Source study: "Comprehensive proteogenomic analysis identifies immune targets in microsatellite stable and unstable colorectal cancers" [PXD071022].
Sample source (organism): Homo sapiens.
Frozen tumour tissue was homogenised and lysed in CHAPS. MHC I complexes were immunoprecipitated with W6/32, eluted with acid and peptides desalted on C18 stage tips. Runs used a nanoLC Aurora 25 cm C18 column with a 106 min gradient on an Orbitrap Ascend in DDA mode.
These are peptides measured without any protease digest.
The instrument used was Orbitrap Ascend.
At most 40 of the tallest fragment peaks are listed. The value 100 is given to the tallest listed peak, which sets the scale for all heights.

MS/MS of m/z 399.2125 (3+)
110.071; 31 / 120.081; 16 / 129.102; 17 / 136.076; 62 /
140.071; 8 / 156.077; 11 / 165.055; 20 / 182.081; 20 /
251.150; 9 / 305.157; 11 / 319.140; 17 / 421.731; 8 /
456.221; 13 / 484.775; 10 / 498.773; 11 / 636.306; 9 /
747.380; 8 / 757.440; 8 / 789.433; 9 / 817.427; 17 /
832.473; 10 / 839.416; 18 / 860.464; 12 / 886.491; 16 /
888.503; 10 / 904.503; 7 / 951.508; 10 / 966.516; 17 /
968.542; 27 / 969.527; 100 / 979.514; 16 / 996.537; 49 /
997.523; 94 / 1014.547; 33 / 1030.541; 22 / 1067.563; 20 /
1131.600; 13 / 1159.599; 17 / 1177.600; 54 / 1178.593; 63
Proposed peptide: QTSRYKLHY
Est. probability: 99%
Chemical formula: C54H82N16O15; Calculated monoisotopic mass: 1194.6146 Da; Mass error: +0.9 ppm; Explained intensity: 44%; Backbone bonds with an ion: 5 of 8; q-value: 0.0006; Protein: Trafficking protein particle complex subunit 1 (TRAPPC1, Q9Y5R8); Measured neutral mass: 1194.616 Da
Peak identities:
imm(H): 110.071
imm(Y): 136.076
y_1: 182.081
int(LH): 251.150
y_2: 319.140
b_4-NH3: 456.221
b_8-H2O++: 498.773
b_5: 636.306
b_6-NH3: 747.380
b_7-NH3: 860.464
y_7: 966.516
b_8-H2O: 996.537
b_8-NH3: 997.523
b_8: 1014.547
y_8: 1067.563